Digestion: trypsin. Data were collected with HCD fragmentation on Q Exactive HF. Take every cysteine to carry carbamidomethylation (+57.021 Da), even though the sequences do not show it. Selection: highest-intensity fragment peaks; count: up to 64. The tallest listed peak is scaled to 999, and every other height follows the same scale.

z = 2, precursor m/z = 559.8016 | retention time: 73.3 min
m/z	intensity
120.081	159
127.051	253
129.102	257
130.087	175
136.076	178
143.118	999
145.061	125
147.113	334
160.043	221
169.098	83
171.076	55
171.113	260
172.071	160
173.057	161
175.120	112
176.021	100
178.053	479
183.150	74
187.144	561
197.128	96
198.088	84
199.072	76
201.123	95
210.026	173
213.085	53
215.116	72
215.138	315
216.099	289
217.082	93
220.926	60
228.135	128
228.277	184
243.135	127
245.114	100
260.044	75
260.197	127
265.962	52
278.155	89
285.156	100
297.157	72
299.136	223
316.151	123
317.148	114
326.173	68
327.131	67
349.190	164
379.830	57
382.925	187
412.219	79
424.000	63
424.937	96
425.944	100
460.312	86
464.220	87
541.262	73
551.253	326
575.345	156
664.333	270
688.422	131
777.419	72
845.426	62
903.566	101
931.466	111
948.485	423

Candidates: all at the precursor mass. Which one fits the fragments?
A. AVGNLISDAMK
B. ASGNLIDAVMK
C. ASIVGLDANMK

A. b and y ions matched: 10 for A, 3 for B and 2 for C.

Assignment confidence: good, 90%
Interpreted peaks:
- 143.118: a_2
- 948.485: y_9
- 147.113: y_1
- 551.253: y_5
- 664.333: y_6
- 171.113: b_2
- 129.102: y_1-H2O
- 130.087: y_1-NH3
- 349.190: y_3
- 228.135: b_3
- 316.151: ISD internal
- 931.466: y_9-NH3
- 285.156: GNL internal
- 278.155: y_2
- 464.220: y_4
- 777.419: y_7